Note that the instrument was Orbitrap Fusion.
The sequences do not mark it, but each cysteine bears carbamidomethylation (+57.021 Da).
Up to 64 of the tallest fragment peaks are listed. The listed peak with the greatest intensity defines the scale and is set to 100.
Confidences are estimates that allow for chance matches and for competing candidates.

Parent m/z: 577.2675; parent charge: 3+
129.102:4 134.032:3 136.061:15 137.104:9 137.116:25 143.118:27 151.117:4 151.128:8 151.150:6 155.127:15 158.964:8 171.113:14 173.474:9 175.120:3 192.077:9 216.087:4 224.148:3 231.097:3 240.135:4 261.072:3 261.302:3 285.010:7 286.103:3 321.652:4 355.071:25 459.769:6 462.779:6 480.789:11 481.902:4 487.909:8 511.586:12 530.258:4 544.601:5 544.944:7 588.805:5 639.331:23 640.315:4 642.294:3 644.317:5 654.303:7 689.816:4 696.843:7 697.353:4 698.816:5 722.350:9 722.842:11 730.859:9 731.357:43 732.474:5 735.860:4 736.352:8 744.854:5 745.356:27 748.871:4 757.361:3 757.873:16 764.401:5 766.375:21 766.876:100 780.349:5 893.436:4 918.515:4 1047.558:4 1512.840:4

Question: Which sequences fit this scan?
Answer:
1. VAS[Phospho]DTEEADR[Label:13C(6)15N(4)]TSSK[Label:13C(6)15N(2)]K[Label:13C(6)15N(2)], probability 0.99

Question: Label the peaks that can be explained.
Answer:
| m/z | ion |
|---|---|
| 766.876 | y14-H3PO4++ |
| 731.357 | y13-H3PO4++ |
| 143.118 | a2 |
| 137.116 | y1-H2O |
| 639.331 | y11++ |
| 155.127 | y1 |
| 171.113 | b2 |
| 544.944 | p-H3PO4+++ iso1 |
| 696.843 | y12++ |
| 459.769 | y8++ |
| 588.805 | y10++ |
| 780.349 | y13++ |
| 544.601 | p-H3PO4+++ |
| 1047.558 | y9 |
| 918.515 | y8 |
| 240.135 | b3-H3PO4 |
| 697.353 | y12++ iso1 |
| 224.148 | y4-H2O++ |
| 231.097 | int TE |

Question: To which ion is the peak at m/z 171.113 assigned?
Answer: The m/z 171.113 peak is b2, meaning the first 2 residues (VA), charge 1+.

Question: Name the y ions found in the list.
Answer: y1, y8, y9, y10, y11, y12 and y13.